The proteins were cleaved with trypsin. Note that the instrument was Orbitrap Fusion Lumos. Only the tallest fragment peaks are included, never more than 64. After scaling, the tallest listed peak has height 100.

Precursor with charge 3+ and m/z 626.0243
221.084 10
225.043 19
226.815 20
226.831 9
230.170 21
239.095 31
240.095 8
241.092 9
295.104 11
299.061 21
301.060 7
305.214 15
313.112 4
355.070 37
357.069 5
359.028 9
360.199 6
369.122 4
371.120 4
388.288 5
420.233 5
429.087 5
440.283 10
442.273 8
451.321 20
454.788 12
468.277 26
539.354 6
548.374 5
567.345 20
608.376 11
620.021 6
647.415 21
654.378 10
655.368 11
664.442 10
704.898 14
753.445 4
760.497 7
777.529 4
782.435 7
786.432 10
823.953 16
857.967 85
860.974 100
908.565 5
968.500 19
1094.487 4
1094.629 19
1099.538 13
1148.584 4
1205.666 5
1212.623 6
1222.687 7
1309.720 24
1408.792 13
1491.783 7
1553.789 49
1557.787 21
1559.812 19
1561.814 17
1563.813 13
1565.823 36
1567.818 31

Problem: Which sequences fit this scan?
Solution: (tmtpro)-YVSQGEMIGK(tmtpro)R
Confidence in the match: 0.99
Not ruled out: none found

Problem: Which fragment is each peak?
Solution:
305.21 → intact tag
440.28 → a1
454.79 → y5 2+
468.28 → b1
539.35 → a2
567.35 → b2
620.02 → p-H2O 3+
647.42 → y3-NH3
654.38 → b3
655.37 → y9 2+
664.44 → y3
704.90 → y10 2+
760.50 → y4-NH3
777.53 → y4
782.44 → b4
908.57 → y5
968.50 → b6
1094.63 → y7
1099.54 → b7
1205.67 → y8-NH3
1212.62 → b8
1222.69 → y8
1309.72 → y9
1408.79 → y10

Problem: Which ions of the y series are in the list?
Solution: y3, y4, y5, y7, y8, y9 and y10.

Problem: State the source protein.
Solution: Stress response protein (yhbH, Q6MR69), residues 25 to 35.

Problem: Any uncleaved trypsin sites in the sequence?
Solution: The missed-cleavage count is 1, with no cut after K10.

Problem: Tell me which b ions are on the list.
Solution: b1, b2, b3, b4, b6, b7 and b8.